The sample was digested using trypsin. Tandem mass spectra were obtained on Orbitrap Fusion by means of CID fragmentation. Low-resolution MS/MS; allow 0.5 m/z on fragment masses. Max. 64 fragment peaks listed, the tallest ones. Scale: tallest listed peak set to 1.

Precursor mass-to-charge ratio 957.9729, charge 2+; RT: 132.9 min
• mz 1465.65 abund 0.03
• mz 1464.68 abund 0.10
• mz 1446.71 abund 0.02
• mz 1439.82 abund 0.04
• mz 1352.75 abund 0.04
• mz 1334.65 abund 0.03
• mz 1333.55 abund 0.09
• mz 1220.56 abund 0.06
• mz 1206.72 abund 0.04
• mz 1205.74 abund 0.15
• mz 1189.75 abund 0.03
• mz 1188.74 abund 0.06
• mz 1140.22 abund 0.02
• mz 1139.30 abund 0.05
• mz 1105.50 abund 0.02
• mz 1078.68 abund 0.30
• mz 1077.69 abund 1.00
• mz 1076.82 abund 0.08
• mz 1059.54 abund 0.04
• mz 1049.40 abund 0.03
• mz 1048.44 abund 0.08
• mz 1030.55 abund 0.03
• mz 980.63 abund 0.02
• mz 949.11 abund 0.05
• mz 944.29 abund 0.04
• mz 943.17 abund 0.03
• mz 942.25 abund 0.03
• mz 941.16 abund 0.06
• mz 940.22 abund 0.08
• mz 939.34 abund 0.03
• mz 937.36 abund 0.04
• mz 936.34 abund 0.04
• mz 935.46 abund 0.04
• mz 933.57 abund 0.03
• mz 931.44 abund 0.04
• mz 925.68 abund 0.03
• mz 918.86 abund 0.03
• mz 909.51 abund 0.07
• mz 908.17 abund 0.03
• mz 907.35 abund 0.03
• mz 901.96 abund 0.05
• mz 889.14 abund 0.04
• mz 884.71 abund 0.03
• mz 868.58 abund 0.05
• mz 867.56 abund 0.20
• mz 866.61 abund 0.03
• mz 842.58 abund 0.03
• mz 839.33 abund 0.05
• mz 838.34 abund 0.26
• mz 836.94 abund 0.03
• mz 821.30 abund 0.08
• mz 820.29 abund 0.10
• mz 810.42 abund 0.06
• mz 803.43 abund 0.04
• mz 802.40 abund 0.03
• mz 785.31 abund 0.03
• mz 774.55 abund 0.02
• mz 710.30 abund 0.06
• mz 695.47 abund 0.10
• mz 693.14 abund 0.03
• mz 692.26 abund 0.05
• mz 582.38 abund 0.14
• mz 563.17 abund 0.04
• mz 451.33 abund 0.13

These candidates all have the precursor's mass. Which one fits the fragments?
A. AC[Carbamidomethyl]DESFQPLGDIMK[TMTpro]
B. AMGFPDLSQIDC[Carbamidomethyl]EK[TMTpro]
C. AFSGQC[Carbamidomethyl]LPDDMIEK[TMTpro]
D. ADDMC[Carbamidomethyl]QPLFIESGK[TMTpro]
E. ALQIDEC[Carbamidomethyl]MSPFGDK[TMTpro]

AC[Carbamidomethyl]DESFQPLGDIMK[TMTpro], option A. The b and y ions that match come to 21 for A, 2 for B, 4 for C, 4 for D and 4 for E.

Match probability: 0.99
Fragment annotation:
- y1, 451.33
- b5, 563.17
- y2, 582.38
- b6-18, 692.26
- b6-18+i, 693.14
- y3, 695.47
- b6, 710.30
- b7-18, 820.29
- b7, 838.34
- b7+i, 839.33
- y12(2+), 842.58
- y5, 867.56
- y5+i, 868.58
- a8, 907.35
- b8, 935.46
- precursor-18(2+), 949.11
- y6, 980.63
- b9-18, 1030.55
- b9, 1048.44
- b9+i, 1049.40
- y7, 1077.69
- y7+i, 1078.68
- b10, 1105.50
- y8-17, 1188.74
- y8-17+i, 1189.75
- y8, 1205.74
- y8+i, 1206.72
- b11, 1220.56
- b12, 1333.55
- b12+i, 1334.65
- y9, 1352.75
- y10, 1439.82
- b13-18, 1446.71
- b13, 1464.68
- b13+i, 1465.65